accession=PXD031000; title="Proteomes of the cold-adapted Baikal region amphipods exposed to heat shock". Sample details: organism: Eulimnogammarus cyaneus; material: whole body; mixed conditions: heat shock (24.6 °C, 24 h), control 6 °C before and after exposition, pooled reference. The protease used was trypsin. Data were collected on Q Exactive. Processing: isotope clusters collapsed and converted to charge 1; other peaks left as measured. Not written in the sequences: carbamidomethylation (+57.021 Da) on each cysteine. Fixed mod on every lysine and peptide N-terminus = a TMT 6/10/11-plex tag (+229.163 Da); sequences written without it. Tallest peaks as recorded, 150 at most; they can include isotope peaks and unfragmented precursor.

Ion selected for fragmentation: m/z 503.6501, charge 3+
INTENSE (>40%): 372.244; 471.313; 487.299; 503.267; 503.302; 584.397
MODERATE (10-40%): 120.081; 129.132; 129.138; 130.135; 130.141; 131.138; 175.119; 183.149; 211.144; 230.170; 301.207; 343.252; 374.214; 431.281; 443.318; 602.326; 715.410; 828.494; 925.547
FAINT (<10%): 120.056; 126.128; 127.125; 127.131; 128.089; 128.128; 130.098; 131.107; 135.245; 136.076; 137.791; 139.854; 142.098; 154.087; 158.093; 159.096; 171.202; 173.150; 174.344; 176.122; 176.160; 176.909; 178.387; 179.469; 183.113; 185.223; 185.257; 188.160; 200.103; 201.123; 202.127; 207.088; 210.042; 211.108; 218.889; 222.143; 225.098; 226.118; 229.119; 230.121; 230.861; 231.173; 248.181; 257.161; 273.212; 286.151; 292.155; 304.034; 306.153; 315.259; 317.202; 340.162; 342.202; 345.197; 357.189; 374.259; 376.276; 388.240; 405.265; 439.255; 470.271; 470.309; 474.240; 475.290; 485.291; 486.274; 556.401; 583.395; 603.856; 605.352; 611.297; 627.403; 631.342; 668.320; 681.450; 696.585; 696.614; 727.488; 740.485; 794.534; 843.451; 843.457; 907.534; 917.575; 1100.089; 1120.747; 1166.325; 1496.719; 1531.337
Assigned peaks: 175.119 -> y1; 374.214 -> y3; 487.299 -> y4; 602.326 -> y5; 715.410 -> y6; 828.494 -> y7; 925.547 -> y8; 471.313 -> b3; 584.397 -> b4; 681.450 -> b5; 794.534 -> b6; 158.093 -> y1-NH3; 286.151 -> y2-NH3; 357.189 -> y3-NH3; 470.271 -> y4-NH3; 907.534 -> y8-H2O; 443.318 -> a3; 556.401 -> a4; 183.149 -> internal-LP-CO; 200.103 -> internal-AQ; 201.123 -> internal-LD-CO; 211.144 -> internal-LP; 229.119 -> internal-LD; 342.202 -> internal-LLD; 439.255 -> internal-PLLD; 230.170 -> cleaved tag; 126.128 -> tag reporter; 127.125 -> tag reporter; 127.131 -> tag reporter; 128.128 -> tag reporter; 129.132 -> tag reporter; 129.138 -> tag reporter; 130.135 -> tag reporter; 130.141 -> tag reporter; 131.138 -> tag reporter; 159.096 -> y1-NH3 iso1; 176.122 -> y1 iso1; 202.127 -> internal-LD-CO iso1; 230.121 -> internal-LD iso1; 231.173 -> cleaved tag iso1
Candidate: GALLPLLDIAQR
Match confidence: 50%
Not ruled out: GALIPLLDLAQR - 50%